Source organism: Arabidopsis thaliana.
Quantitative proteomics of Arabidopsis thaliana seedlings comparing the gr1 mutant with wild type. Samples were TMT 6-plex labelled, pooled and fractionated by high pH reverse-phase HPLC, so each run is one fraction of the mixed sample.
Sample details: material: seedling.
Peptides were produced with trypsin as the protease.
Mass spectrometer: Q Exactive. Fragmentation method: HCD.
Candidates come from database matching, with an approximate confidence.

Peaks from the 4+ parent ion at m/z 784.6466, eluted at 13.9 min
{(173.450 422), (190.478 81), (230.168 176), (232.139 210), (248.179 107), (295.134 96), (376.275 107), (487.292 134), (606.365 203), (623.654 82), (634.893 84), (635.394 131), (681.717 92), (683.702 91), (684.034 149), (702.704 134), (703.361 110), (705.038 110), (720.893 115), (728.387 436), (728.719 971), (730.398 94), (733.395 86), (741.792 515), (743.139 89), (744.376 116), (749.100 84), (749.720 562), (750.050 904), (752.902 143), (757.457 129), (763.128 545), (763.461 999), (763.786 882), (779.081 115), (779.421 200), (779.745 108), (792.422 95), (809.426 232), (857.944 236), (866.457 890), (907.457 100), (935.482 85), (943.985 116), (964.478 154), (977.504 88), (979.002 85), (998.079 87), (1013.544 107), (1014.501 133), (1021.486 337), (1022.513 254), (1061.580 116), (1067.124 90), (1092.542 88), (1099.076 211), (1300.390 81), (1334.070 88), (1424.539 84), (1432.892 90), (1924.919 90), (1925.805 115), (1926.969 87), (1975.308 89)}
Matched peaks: 866.46: b15++; 1021.49: y8; 1022.51: b19++; 857.94: b15-NH3++; 809.43: b14++; 606.37: y3; 230.17: tag ion; 964.48: y7; 487.29: b6++; 376.28: y1; 907.46: y6; 792.42: y5; 730.40: b12++; 1092.54: y9; 979.00: b18++
Top hit: [TMT6plex]-NAGGSK[TMT6plex]PSSGSAGTNPGASAGGN[Deamidated]GETEK[TMT6plex] (90%)
Modified residues: a TMT 6/10/11-plex tag on the N-terminus, a TMT 6/10/11-plex tag on K6, deamidation on N23 and a TMT 6/10/11-plex tag on K28
Formula: C119[13C]12H214N35[15N]3O50
Bonds covered: 12 of 27
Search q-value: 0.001
Residues whose order the peaks leave open: N1-K6, P7-A12, G13-T14, P16-A18, G24-E25, T26-E27